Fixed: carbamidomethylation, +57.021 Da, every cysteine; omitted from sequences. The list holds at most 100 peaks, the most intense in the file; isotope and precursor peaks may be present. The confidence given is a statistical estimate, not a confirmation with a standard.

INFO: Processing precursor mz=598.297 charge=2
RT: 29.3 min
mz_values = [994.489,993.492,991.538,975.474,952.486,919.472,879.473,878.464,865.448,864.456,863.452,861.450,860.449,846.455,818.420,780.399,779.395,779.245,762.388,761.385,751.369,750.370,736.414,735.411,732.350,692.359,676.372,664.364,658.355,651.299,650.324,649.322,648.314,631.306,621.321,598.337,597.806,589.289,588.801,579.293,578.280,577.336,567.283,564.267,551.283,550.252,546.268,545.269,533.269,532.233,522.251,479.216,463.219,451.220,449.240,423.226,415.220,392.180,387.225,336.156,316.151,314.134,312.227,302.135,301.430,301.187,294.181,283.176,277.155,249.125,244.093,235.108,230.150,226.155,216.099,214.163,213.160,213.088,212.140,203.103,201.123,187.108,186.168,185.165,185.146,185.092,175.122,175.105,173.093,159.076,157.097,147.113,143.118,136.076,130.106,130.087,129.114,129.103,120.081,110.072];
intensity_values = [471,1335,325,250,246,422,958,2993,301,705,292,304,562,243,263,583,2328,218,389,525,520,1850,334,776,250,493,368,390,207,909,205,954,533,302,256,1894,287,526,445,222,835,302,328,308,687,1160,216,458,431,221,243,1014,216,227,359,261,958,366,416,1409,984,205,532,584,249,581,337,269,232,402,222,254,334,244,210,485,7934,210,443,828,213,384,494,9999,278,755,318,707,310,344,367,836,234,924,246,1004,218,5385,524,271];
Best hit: TTEEAIQEFK (confidence 0.99)
Molecular formula: C52H82N12O20
Theoretical neutral mass: 1194.5768 Da
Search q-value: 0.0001
Species: Danio rerio
Peak annotations: F immonium = 120.081, y1-H2O = 129.103, y1-NH3 = 130.087, y1-H2O iso1 = 130.106, y1 = 147.113, a2 = 175.105, b2-H2O = 185.092, b2 = 203.103, y2-NH3 = 277.155, y2 = 294.181, b3-H2O = 314.134, y3 = 423.226, b5 = 532.233, y4-H2O = 533.269, y4 = 551.283, parent-H2O++ = 589.289, y5 = 664.364, y6 = 735.411, y6 iso1 = 736.414, y7-H2O = 846.455, y7 = 864.456, y8-H2O = 975.474, y8 = 993.492, y8 iso1 = 994.489

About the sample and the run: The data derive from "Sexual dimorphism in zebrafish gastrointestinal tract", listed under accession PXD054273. The biological source of the sample is Danio rerio. Digestion: trypsin. How were the spectra acquired? On Q Exactive HF, using HCD.